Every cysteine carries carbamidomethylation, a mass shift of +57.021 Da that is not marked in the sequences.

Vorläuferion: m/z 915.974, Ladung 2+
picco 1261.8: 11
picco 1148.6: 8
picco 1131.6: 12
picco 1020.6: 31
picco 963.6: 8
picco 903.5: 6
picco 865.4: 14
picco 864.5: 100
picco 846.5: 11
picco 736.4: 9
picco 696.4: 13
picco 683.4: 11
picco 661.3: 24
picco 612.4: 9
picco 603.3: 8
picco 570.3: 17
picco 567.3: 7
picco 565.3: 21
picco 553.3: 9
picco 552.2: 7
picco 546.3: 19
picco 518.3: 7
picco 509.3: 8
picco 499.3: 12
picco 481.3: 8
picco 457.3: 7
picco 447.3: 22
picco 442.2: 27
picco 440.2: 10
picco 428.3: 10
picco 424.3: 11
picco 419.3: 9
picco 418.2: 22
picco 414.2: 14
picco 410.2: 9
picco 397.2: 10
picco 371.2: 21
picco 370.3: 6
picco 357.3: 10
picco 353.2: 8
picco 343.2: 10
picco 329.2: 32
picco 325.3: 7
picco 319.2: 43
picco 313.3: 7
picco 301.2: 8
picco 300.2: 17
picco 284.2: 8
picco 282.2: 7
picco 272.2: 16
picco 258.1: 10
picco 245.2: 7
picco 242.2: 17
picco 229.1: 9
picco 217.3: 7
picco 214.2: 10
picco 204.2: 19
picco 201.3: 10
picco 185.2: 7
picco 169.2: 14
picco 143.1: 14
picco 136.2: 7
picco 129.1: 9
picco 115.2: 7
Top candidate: AAADLQLQGVPAMFVN(deam)GK
Probability: 0.99
Modifications: deamidation on N16; Chemical formula: C81H131N21O25S; Explained intensity: 54%; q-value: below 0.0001
Peaks accounted for:
picco 1261.8: 11 "y12"
picco 1148.6: 8 "y11"
picco 1131.6: 12 "y11-NH3"
picco 1020.6: 31 "y10"
picco 963.6: 8 "y9"
picco 903.5: 6 "?"
picco 865.4: 14 "y8 iso1"
picco 864.5: 100 "y8"
picco 846.5: 11 "y8-H2O"
picco 736.4: 9 "?"
picco 696.4: 13 "y6"
picco 683.4: 11 "b7"
picco 661.3: 24 "?"
picco 612.4: 9 "?"
picco 603.3: 8 "?"
picco 570.3: 17 "b6"
picco 567.3: 7 "?"
picco 565.3: 21 "y5"
picco 553.3: 9 "b6-NH3"
picco 552.2: 7 "b6-H2O"
picco 546.3: 19 "?"
picco 518.3: 7 "?"
picco 509.3: 8 "?"
picco 499.3: 12 "?"
picco 481.3: 8 "?"
picco 457.3: 7 "?"
picco 447.3: 22 "?"
picco 442.2: 27 "b5"
picco 440.2: 10 "?"
picco 428.3: 10 "?"
picco 424.3: 11 "?"
picco 419.3: 9 "y4 iso1"
picco 418.2: 22 "y4"
picco 414.2: 14 "a5"
picco 410.2: 9 "?"
picco 397.2: 10 "?"
picco 371.2: 21 "?"
picco 370.3: 6 "?"
picco 357.3: 10 "?"
picco 353.2: 8 "?"
picco 343.2: 10 "?"
picco 329.2: 32 "b4"
picco 325.3: 7 "?"
picco 319.2: 43 "y3"
picco 313.3: 7 "?"
picco 301.2: 8 "?"
picco 300.2: 17 "?"
picco 284.2: 8 "?"
picco 282.2: 7 "?"
picco 272.2: 16 "?"
picco 258.1: 10 "?"
picco 245.2: 7 "?"
picco 242.2: 17 "?"
picco 229.1: 9 "?"
picco 217.3: 7 "?"
picco 214.2: 10 "b3"
picco 204.2: 19 "y2"
picco 201.3: 10 "?"
picco 185.2: 7 "?"
picco 169.2: 14 "?"
picco 143.1: 14 "b2"
picco 136.2: 7 "?"
picco 129.1: 9 "y1-H2O"
picco 115.2: 7 "a2"

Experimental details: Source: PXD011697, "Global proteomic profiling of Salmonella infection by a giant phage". The sample: organism: Salmonella enterica serovar Typhimurium; material: cells; medium: M9CA medium with glucose. enzyme=trypsin. The experiment used Orbitrap Fusion Lumos as its mass spectrometer. Fragment tolerance: 0.5 m/z.